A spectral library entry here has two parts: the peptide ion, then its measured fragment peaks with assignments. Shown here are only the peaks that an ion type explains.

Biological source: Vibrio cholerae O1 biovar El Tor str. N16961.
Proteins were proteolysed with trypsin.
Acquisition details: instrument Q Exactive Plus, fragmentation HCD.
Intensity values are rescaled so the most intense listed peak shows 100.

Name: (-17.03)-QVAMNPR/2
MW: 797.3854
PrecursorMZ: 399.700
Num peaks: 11
104.053 16 imm M
158.092 12 y1-17
175.118 71 y1
183.112 48 a2
255.144 26 y2-17
272.170 82 y2
282.144 18 b3
369.186 20 y3-17
386.212 100 y3
517.253 46 y4
588.289 51 y5
Match probability: 99%

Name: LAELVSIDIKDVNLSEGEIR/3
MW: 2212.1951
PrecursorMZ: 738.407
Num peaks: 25
102.054 18 imm E
157.133 62 a2
159.113 14 int. VS-28
169.095 14 int. VS-18
173.127 12 int. SI-28
175.118 21 y1
185.127 93 b2
187.106 14 int. VS
201.122 41 int. SI
215.138 23 int. EL-28
229.117 16 int. ID
243.133 22 int. EL
288.202 15 y2
314.169 100 b3
316.149 17 int. SID
399.258 15 a4
413.236 17 int. AELV
427.253 24 b4
429.233 17 int. ELVS
690.336 84 y6
803.414 21 y7
844.433 15 y15(2+)
917.457 59 y8
1131.547 71 y10
1259.643 58 y11
Match probability: 99%